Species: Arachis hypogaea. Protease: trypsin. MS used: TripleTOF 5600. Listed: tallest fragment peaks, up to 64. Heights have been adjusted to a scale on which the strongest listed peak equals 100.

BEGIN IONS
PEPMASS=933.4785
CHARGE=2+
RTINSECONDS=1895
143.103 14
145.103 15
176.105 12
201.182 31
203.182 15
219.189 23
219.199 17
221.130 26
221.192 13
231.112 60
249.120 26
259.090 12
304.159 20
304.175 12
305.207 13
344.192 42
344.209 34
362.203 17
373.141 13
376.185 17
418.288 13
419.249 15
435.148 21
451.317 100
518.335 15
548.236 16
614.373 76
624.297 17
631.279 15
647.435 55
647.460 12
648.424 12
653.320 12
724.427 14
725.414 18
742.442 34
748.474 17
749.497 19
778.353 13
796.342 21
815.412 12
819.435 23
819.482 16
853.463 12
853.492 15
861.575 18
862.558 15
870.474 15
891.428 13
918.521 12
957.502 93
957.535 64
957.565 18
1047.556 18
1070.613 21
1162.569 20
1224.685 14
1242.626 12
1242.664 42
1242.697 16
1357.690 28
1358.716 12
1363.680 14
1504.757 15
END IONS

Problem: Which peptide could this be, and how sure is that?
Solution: FTLFDGDISQQYK[iTRAQ8plex], 99%

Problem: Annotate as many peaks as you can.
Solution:
* 221.130 = a2
* 231.112 = b2-H2O
* 249.120 = b2
* 344.192 = b3-H2O
* 362.203 = b3
* 376.185 = internal LFD
* 435.148 = internal FDGD
* 451.317 = y1
* 614.373 = y2
* 624.297 = b5
* 724.427 = y3-H2O
* 725.414 = y3-NH3
* 742.442 = y3
* 778.353 = b7-H2O
* 796.342 = b7
* 853.463 = y4-NH3
* 891.428 = b8-H2O
* 957.535 = y5
* 1070.613 = y6
* 1242.664 = y8
* 1357.690 = y9
* 1504.757 = y10